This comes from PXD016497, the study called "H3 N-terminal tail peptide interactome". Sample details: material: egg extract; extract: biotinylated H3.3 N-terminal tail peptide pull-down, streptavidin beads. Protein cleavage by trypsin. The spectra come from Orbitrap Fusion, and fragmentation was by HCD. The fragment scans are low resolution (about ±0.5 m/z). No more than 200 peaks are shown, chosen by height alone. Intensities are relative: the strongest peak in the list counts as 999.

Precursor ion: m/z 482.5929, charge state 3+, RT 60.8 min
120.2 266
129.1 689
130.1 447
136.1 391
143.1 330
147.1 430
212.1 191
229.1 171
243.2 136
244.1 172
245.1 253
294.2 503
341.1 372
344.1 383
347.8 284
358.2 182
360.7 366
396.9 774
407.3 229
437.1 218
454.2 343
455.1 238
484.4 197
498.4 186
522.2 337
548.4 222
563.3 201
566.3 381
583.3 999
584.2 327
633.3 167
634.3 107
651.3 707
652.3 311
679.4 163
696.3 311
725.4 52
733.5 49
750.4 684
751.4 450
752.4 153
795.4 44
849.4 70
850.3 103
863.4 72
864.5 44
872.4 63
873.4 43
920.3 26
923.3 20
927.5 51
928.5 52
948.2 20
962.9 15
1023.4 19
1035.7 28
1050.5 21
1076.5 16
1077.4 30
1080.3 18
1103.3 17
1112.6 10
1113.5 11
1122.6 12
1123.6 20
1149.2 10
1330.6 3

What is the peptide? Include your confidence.
KNPNELVEDLFK
P(correct): 99%

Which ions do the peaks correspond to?
120.2	F immonium
129.1	y1-H2O
147.1	y1
243.2	b2
294.2	y2
407.3	y3
437.1	b4-NH3
454.2	b4
522.2	y4
566.3	b5-NH3
583.3	b5
584.2	b5+i
633.3	y5-H2O
651.3	y5
652.3	y5+i
679.4	b6-NH3
696.3	b6
750.4	y6
795.4	b7
863.4	y7
864.5	y7+i

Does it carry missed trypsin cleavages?
Missed sites: 1, after K1.